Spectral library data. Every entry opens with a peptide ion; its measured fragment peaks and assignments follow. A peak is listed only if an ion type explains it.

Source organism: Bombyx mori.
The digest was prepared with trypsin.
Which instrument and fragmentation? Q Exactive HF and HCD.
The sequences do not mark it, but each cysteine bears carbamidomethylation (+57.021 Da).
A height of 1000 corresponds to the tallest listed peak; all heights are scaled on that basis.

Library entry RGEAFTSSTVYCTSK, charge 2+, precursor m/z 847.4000
136.076 (1000) = imm(Y)
1036.509 (993) = b10
1199.573 (708) = b11
234.146 (614) = y2
129.103 (589) = y1-H2O
147.113 (496) = y1
1008.514 (480) = a10
495.224 (472) = y4
937.440 (459) = b9
658.288 (439) = y5
335.194 (428) = y3
838.396 (423) = precursor-H2O 2+
1171.579 (401) = a11
130.087 (288) = y1-NH3
1359.604 (281) = b12
133.043 (232) = imm(C(cam))
919.429 (230) = b9-H2O
1432.657 (228) = a13
460.219 (225) = b9-H2O 2+
509.753 (223) = b10-H2O 2+
1331.609 (209) = a12
1460.652 (185) = b13
216.135 (166) = y2-H2O
1547.683 (141) = b14
836.394 (120) = b8
909.446 (96) = a9
749.361 (92) = b7
945.438 (88) = y8
324.102 (88) = int YC
343.174 (87) = b3
818.380 (85) = b8-H2O
757.357 (84) = y6
662.328 (80) = b6
1519.690 (79) = y14-H2O
1019.489 (72) = b10-NH3
561.275 (67) = b5
Confidence: 99%

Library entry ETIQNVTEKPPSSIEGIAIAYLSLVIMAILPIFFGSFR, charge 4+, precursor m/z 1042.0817
970.515 (1000) = y8
1083.600 (323) = y9
1196.684 (245) = y10
1267.722 (183) = y11
947.992 (140) = b18 2+
1398.761 (125) = y12
1040.053 (112) = b20 2+
136.076 (102) = imm(Y)
685.352 (81) = b6
667.341 (76) = b6-H2O
1512.848 (75) = y13 isotope
1511.848 (73) = y13
912.473 (73) = b17 2+
1004.530 (71) = b19 2+
855.932 (59) = b16 2+
668.330 (55) = b6-NH3
760.380 (50) = y6
1121.584 (49) = b21 2+
1178.128 (49) = b22 2+
485.761 (48) = y8 2+
939.488 (41) = b18-H2O 2+ isotope
1212.640 (40) = b23-H2O 2+
326.171 (34) = b3-H2O
316.170 (34) = int IMA
938.989 (31) = b18-H2O 2+
915.440 (31) = b8
1031.046 (30) = b20-H2O 2+
466.241 (30) = y4
1026.513 (29) = b9-NH3
827.419 (29) = b15 2+
903.469 (28) = b17-H2O 2+
1611.917 (27) = y14 isotope
613.310 (26) = y5
1221.645 (25) = b23 2+
1610.915 (25) = y14
897.430 (24) = b8-H2O
1327.721 (24) = b25 2+
611.305 (23) = int PPSSIE
183.149 (23) = int LP-CO
586.284 (22) = b5
242.150 (22) = int IQ
211.144 (22) = int LP
120.081 (22) = imm(F)
213.087 (21) = b2-H2O
472.241 (21) = b4
175.119 (21) = y1
231.098 (20) = b2
768.389 (18) = b7-H2O
786.406 (18) = b7
568.273 (18) = b5-H2O
995.532 (18) = b19-H2O 2+
245.132 (18) = int IM
953.491 (17) = y8-NH3
873.456 (17) = y7
1384.261 (17) = b26 2+
1169.623 (16) = b22-NH3 2+
243.109 (16) = int QN
Confidence: 99%

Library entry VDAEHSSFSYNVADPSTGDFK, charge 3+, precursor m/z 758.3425
751.364 (1000) = y7
937.428 (760) = y9
136.076 (641) = imm(Y)
866.391 (407) = y8
1237.515 (322) = b11
619.261 (306) = b11 2+
668.796 (245) = b12 2+
960.408 (209) = b9
942.396 (200) = b9-H2O
120.081 (169) = imm(F)
129.103 (167) = y1-H2O
294.182 (142) = y2
1123.472 (130) = b10
458.189 (129) = int PSTGD
1105.460 (126) = b10-H2O
376.186 (122) = y7 2+
873.374 (115) = b8
186.124 (109) = int NV-CO
1036.498 (104) = y10
654.311 (93) = y6
278.114 (91) = int YN
567.280 (86) = y5
147.113 (76) = y1
855.364 (75) = b8-H2O
1150.543 (62) = y11
466.231 (62) = y4
733.353 (59) = y7-H2O
552.243 (56) = b5
223.108 (55) = int SY-CO
214.119 (55) = int NV
215.103 (54) = b2
726.306 (53) = b7
639.274 (52) = b6
752.663 (51) = precursor-NH3 3+
761.828 (51) = b14 2+
660.285 (51) = b12-NH3 2+
605.261 (49) = int PSTGDF
185.093 (46) = int PS
704.315 (45) = b13 2+
143.118 (44) = int VA-CO
286.140 (44) = b3
130.087 (43) = y1-NH3
708.295 (42) = b7-H2O
610.751 (40) = b11-NH3 2+
610.255 (39) = b11-H2O 2+
553.236 (38) = b10-H2O 2+
187.108 (37) = a2
365.146 (34) = int SYN
659.790 (33) = b12-H2O 2+
524.248 (31) = a5
753.312 (31) = b14-NH3 2+
251.103 (29) = int SY
1522.649 (28) = b14
1336.585 (28) = b12
562.241 (28) = b10 2+
171.113 (27) = int VA
1209.519 (27) = a11
1220.495 (26) = b11-NH3
845.381 (26) = a8
268.130 (25) = b3-H2O
159.077 (24) = int TG
1095.476 (24) = a10
1219.505 (23) = b11-H2O
848.376 (23) = y8-H2O
471.703 (23) = b9-H2O 2+
274.104 (22) = int TGD
695.803 (22) = b13-NH3 2+
409.209 (22) = y3
187.072 (22) = int DA
157.098 (21) = int PS-CO
433.700 (21) = y8 2+
919.416 (20) = y9-H2O
141.066 (19) = int TG-H2O
Confidence: 99%

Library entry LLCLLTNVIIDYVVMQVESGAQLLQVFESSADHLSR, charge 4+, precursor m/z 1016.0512
136.076 (1000) = imm(Y)
120.081 (626) = imm(F)
1037.517 (354) = y19 2+
175.119 (277) = y1
929.480 (260) = y17 2+
1148.529 (239) = y10
1151.583 (237) = y21 2+ isotope
1087.051 (203) = y20 2+
927.535 (187) = b8
262.152 (181) = y2
1375.667 (177) = y12
972.996 (159) = y18 2+
1247.608 (158) = y11
1216.597 (152) = y22 2+
1151.084 (151) = y21 2+
872.421 (128) = y8
199.181 (127) = a2
1268.737 (115) = b11
1488.757 (113) = y13
1142.572 (112) = y21-NH3 2+
375.236 (110) = y3
387.207 (107) = b3
227.176 (105) = b2
Confidence: 99%